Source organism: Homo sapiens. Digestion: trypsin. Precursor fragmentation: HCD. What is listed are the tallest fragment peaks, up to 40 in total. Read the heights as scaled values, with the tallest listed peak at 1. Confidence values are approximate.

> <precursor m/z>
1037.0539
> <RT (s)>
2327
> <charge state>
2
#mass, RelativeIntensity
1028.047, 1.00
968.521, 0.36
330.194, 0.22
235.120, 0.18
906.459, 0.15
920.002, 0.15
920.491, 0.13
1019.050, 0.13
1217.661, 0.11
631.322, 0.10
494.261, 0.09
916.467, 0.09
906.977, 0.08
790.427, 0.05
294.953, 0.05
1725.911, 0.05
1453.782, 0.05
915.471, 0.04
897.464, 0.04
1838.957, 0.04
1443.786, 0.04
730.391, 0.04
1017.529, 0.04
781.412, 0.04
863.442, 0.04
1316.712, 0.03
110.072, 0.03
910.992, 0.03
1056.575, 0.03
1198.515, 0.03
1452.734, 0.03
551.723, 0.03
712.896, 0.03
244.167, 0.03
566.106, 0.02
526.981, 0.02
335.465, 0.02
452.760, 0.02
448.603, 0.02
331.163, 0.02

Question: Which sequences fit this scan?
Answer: HPLGSQHVSLSLSVHYSPK
ID confidence: 0.99
Close rivals: n/a

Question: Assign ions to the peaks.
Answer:
Imm-H	110.07
b2	235.12
y2	244.17
b3-H2O	330.19
y4	494.26
y5	631.32
b14-H2O++	712.90
y6	730.39
b15-H2O++	781.41
b15++	790.43
y16++	863.44
b17-H2O++	906.46
y17-H2O++	910.99
b17++	915.47
y17++	920.00
y18++	968.52
y9	1017.53
prec-H2O++	1028.05
b10	1056.58
y11	1217.66
y12	1316.71
y13	1453.78
y16	1725.91
y17	1838.96

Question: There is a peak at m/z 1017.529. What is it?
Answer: The peak at m/z 1017.529 comes from y9, that is, the last 9 residues (SLSVHYSPK), charge 1+.

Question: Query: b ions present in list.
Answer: b2, b10, b15 and b17.

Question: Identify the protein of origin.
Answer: Sialic acid-binding Ig-like lectin 10 (SIGLEC10, Q96LC7), residues 429 to 447.

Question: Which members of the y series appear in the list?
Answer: y2, y4, y5, y6, y9, y11, y12, y13, y16, y17 and y18.